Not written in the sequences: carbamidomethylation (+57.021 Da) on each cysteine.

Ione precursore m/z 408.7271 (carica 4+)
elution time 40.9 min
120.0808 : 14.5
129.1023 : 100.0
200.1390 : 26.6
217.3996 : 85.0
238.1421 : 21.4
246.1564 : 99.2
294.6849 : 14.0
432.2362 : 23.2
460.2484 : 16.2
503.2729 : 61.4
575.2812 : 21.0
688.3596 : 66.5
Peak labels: 246.1564 = y2 +AR | 460.2484 = y4 +VD | 575.2812 = y5 +D | 688.3596 = y6 +L | 432.2362 = b3 +FRQ | 503.2729 = b4 +A | 120.0808 = imm F
Likeliest peptide: FRQALAEKLDVDAR - 90%
Chemical formula: C71H118N22O22
Calculated monoisotopic mass: 1630.8791 Da
Precursor mass error: +0.1 ppm
Intensity explained: 55%
Bond coverage: 6 of 13
From protein: L-lactate dehydrogenase (ldh, P26283)
Residues: 158-171
Species: Streptococcus mutans
Precursor neutral mass: 1630.879 Da
Stretches of unproven order: F1-Q3, L5-K8, V11-D12, A13-R14

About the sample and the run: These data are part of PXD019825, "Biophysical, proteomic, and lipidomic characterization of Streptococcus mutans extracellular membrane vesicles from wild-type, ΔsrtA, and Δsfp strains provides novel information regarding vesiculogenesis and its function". The origin of the sample is Streptococcus mutans serotype C. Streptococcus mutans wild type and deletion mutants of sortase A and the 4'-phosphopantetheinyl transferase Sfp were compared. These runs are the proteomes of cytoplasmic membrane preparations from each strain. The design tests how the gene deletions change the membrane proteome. Recorded for this sample: material: cytoplasmic membrane; medium: Terleckyj defined medium; genotype: srtA deletion. The peptides come from proteins digested with trypsin. Spectra were acquired on Q Exactive HF.